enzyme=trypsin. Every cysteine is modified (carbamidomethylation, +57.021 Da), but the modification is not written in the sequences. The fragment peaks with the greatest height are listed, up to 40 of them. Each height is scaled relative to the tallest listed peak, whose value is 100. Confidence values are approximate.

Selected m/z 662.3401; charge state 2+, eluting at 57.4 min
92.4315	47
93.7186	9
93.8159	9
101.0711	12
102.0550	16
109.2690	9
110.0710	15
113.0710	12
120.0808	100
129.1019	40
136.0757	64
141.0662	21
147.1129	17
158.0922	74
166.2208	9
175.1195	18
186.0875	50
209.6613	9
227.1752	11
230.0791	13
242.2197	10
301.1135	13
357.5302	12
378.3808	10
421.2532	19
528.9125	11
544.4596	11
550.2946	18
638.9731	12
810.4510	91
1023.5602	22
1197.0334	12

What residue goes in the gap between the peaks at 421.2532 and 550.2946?
It works out to 129.0414, which fits glutamate (E) (residue mass 129.0426).

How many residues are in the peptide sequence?
Residues: 11.

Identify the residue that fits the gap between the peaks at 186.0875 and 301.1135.
The gap is 115.0260, which matches aspartate (D), residue mass 115.0269.

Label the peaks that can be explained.
E immonium (102.06) | F immonium (120.08) | a2 (158.09) | y1 (175.12) | b2 (186.09) | b3 (301.11) | y3 (421.25) | y4 (550.29) | y6 (810.45) | y8 (1023.56)

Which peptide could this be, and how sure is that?
NADNVFLEFVR - very strong, 99%

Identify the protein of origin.
Cytosine-specific methyltransferase (F7209_07840, A0ABD6HX87, Helicobacter pylori), residues 208 to 218; number of other genes with the same peptide: 23.

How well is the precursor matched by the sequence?
The theoretical value, m/z 662.3382, yields a relative error of +2.8 ppm.

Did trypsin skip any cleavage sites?
Missed cleavages: none.

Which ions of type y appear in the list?
y1, y3, y4, y6 and y8.